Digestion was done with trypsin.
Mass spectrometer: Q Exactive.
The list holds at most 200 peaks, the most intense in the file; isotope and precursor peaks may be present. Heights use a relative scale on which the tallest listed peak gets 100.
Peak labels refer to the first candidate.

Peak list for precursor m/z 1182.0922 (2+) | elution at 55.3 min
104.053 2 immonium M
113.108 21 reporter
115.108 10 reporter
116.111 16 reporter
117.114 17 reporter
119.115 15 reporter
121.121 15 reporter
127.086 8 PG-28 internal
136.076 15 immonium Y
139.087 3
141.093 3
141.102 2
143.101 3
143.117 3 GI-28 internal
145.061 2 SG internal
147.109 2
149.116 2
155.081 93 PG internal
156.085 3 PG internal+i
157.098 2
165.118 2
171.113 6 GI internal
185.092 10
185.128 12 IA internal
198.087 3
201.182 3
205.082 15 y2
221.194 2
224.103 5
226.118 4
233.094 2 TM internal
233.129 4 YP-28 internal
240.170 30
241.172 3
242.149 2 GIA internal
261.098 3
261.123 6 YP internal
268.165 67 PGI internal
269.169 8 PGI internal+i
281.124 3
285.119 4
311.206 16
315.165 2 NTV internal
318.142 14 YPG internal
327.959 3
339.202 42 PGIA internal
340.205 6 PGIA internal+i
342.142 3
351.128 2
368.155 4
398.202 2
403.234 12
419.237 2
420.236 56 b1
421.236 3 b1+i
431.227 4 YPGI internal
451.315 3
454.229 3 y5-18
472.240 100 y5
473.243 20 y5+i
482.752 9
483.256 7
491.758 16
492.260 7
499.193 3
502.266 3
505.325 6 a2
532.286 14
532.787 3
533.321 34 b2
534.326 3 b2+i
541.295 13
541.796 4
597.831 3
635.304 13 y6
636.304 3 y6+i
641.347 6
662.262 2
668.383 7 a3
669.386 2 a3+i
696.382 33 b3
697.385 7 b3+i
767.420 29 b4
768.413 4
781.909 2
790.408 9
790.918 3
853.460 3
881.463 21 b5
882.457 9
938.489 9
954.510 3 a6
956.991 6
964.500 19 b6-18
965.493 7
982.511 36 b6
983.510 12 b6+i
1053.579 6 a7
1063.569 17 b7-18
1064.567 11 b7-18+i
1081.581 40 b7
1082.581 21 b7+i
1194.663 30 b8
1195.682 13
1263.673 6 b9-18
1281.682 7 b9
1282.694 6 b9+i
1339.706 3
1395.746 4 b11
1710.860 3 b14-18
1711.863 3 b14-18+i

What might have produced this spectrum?
(itraq8)-DLYANTVLSGGTTMYPGIAD
Probability correct: 0.99

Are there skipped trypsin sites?
It has none.

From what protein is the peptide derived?
Actin, cytoplasmic 1 (actb, P83751), residues 292 to 311 (other genes whose proteins hold it: 3).